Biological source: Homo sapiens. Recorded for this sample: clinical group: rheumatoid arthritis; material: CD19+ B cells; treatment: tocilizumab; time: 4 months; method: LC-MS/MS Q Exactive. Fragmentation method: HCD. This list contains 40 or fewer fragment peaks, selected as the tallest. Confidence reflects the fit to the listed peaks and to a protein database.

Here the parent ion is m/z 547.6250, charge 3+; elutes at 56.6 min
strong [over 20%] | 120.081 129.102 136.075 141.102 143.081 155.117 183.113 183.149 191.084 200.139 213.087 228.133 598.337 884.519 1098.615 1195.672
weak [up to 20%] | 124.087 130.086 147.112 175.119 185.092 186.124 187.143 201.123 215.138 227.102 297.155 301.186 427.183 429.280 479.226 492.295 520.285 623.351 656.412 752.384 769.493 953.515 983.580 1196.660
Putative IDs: {"NISMPDVDLNLKGPK": "99%"}
PTMs: none; Formula: C71H121N19O23S; Precursor error: -4.4 ppm; From protein: Neuroblast differentiation-associated protein AHNAK (AHNAK, Q09666); Protein's organism: Homo sapiens; Measured neutral mass: 1639.853 Da; Order not shown by the fragments: N1-I2, S3-M4, N10-L11, G13-P14
Annotation:
200.139  a(2)
213.087  int PD
598.337  y(11)++
129.102  y(1)-H2O
884.519  y(8)
183.113  int IS-H2O
228.133  b(2)
1098.615  y(10)
1195.672  y(11)
186.124  int KG
301.186  y(3)
427.183  int PDVD
147.112  y(1)
656.412  y(6)
201.123  int IS
769.493  y(7)
983.580  y(9)
429.280  y(4)
185.092  int PD-CO
297.155  b(3)-H2O
130.086  y(1)-NH3
492.295  y(9)++